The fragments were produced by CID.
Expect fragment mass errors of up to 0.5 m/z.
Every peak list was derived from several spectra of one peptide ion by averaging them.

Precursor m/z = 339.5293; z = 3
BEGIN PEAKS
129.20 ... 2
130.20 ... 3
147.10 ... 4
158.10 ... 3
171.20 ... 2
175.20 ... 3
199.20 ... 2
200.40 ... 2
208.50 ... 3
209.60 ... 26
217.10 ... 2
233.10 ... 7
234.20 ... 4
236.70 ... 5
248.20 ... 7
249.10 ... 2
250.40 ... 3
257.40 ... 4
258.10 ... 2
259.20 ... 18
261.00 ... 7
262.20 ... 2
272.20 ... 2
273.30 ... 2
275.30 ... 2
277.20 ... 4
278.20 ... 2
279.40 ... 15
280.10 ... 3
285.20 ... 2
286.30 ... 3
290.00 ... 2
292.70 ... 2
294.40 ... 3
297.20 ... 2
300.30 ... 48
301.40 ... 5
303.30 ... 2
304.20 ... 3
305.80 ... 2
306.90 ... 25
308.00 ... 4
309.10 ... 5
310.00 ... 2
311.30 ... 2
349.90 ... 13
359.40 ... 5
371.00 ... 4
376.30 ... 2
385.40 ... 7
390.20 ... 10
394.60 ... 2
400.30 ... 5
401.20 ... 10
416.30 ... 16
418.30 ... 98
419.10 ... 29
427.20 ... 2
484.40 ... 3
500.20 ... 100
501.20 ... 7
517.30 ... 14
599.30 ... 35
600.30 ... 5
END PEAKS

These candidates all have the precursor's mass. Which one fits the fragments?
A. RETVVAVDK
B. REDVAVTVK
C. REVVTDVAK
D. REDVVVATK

Choose D, REDVVVATK. Matched b and y ions per candidate: 5 for A, 8 for B, 7 for C and 15 for D.

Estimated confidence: confident, 99%
Identified fragments: 147.10 -> y1 | 209.60 -> y4^2 | 248.20 -> y2 | 259.20 -> y5^2 | 300.30 -> b5^2 | 349.90 -> b6^2 | 401.20 -> b3 | 418.30 -> y4 | 419.10 -> y4+i | 500.20 -> b4 | 501.20 -> b4+i | 517.30 -> y5 | 599.30 -> b5 | 600.30 -> b5+i